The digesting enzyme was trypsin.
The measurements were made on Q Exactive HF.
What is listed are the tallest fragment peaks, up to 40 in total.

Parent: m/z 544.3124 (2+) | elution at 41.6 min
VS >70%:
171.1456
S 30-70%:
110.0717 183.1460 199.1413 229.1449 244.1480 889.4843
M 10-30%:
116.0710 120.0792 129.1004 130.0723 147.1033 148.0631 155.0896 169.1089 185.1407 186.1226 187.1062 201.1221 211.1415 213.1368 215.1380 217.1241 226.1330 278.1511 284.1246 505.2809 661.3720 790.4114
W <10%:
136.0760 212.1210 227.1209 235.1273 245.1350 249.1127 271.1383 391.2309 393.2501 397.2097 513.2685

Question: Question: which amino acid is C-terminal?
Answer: Lysine (K)

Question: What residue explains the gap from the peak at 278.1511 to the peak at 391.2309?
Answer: Subtraction gives 113.0798, which matches the residue mass of leucine or isoleucine (L/I) (113.0841).

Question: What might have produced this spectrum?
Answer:
1. VVVEGVNIMK [99%]

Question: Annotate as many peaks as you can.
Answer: y2 +MK = 278.1511 | y3 +I = 391.2309 | y4 +N = 505.2809 | y6 +GV = 661.3720 | y7 +E = 790.4114 | y8 +V = 889.4843 | b2 +VV = 199.1413 | y1-H2O = 129.1004 | internal GVN = 271.1383

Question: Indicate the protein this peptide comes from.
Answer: Large ribosomal subunit protein uL24 (rplX, P60734, Staphylococcus aureus), residues 33 to 42.

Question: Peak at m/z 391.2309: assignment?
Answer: The m/z 391.2309 peak is y3, meaning the last 3 residues (IMK), charge 1+.

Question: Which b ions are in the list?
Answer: b2.

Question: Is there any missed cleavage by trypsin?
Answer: None.